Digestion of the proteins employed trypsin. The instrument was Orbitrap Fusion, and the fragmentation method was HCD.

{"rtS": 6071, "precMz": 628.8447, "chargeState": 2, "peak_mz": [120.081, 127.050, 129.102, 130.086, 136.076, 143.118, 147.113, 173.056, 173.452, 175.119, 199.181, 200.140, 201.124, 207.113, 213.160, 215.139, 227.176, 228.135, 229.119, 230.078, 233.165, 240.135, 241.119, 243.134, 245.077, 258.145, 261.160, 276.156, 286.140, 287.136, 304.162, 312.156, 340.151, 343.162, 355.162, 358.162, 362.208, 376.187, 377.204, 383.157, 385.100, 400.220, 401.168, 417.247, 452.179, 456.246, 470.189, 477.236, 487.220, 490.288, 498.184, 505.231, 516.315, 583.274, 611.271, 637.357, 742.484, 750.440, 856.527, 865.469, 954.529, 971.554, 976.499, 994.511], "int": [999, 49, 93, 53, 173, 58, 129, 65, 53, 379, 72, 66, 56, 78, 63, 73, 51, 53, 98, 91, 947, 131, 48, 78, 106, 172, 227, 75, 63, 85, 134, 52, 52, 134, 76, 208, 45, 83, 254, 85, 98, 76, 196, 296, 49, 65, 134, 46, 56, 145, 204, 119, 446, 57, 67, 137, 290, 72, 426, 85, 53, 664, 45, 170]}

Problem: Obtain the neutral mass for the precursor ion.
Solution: The expression (m/z − 1.00728) × 2 evaluates to 1255.675 Da.

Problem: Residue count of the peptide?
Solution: 11 residues in total.

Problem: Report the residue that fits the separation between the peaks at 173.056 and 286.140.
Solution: The match is leucine or isoleucine (L/I): gap 113.084, residue mass 113.084.

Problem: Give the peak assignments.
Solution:
175.119	y(1)
304.162	y(2)
417.247	y(3)
516.315	y(4)
742.484	y(6)
856.527	y(7)
971.554	y(8)
173.056	b(2)
286.140	b(3)
401.168	b(4)
287.136	y(2)-NH3
400.220	y(3)-NH3
954.529	y(8)-NH3
383.157	b(4)-H2O
498.184	b(5)-NH3
611.271	b(6)-NH3
258.145	a(3)
343.162	internal-IDN
456.246	internal-IDNI

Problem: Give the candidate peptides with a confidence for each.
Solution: N[Deamidated]GIDNILVIER
Match confidence: very strong, 98%
Could also be: none found

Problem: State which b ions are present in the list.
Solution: b2, b3 and b4.